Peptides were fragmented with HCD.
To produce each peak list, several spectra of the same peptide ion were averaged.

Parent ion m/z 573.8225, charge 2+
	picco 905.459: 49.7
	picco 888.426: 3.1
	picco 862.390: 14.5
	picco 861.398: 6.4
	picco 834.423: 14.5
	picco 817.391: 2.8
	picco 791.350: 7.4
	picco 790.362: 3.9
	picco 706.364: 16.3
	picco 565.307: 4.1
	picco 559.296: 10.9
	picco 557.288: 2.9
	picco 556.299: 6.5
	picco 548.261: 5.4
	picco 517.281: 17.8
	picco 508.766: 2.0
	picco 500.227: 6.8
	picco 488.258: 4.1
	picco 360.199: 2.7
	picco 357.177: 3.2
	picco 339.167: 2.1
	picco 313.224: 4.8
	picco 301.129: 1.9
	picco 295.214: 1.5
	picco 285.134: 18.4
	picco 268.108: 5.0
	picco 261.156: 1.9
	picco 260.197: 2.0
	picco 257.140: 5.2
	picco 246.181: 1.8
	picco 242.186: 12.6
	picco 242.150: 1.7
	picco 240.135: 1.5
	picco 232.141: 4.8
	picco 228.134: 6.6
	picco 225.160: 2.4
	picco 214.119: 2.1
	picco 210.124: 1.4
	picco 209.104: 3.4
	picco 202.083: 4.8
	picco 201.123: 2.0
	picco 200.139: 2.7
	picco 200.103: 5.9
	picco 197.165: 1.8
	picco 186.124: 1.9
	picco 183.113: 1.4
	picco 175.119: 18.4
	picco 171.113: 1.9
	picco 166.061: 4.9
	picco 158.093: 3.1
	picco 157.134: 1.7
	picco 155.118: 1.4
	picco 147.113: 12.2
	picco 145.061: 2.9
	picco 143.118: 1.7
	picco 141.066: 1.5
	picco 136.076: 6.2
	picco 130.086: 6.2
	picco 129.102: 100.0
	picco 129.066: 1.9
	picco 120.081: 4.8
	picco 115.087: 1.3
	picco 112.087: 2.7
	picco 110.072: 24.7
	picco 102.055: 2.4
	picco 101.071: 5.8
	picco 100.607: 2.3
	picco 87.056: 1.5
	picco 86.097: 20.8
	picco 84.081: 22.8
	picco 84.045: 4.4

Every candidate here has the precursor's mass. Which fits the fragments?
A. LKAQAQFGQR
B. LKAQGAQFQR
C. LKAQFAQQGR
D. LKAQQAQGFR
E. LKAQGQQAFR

Answer: C, LKAQFAQQGR.

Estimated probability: 0.99
Ions assigned: immonium Q-NH3 at 84.045, immonium K-NH3 at 84.081, immonium L/I at 86.097, immonium Q at 101.071, immonium R-NH3 at 112.087, immonium F at 120.081, y1-NH3 at 158.093, y1 at 175.119, b2-NH3 at 225.160, y2 at 232.141, b2 at 242.186, b3-H2O at 295.214, b3 at 313.224, y3 at 360.199, y4 at 488.258, y9-NH3²⁺ at 508.766, y9²⁺ at 517.281, y5 at 559.296, precursor-NH3²⁺ at 565.307, y6 at 706.364, y7-NH3 at 817.391, y7 at 834.423, y8-NH3 at 888.426, y8 at 905.459